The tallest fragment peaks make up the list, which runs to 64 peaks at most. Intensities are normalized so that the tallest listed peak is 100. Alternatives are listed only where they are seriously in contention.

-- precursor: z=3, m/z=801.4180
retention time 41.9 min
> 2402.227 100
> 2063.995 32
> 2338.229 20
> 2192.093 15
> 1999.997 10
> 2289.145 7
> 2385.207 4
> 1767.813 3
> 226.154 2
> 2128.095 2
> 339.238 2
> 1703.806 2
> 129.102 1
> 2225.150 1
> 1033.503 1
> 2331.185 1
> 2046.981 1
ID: LPKPAKPMSQMRMATPM[+15.9949]LMRA (15%) or LPKPAKPMSQMRM[+15.9949]ATPMLMRA (10%) or LPKPAKPM[+15.9949]SQMRMATPMLMRA (10%) or LPKPAKPMSQMRMATPMLM[+15.9949]RA (10%)
Peak identities under the best match: 339.24 -> b3 | 1703.81 -> y15-CH4SO | 1767.81 -> y15 | 2000.00 -> y18-CH4SO | 2046.98 -> y18-NH3 | 2064.00 -> y18 | 2128.10 -> y19-CH4SO | 2192.09 -> y19 | 2225.15 -> y20-CH4SO | 2289.15 -> y20 | 2402.23 -> p

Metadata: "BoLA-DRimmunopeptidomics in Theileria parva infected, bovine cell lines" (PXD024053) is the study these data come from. The sample was obtained from Bos taurus. Cell lysis, BoLA-I depletion then BoLA-DR immunoaffinity capture (ILA-21), acid elution, RP-HPLC fractionation with odd/even pooling; nanoLC-MS/MS on PepMap C18, HCD top20 on Orbitrap Fusion Lumos or Q Exactive HF-X. Note that the peptides were measured with no protease digestion.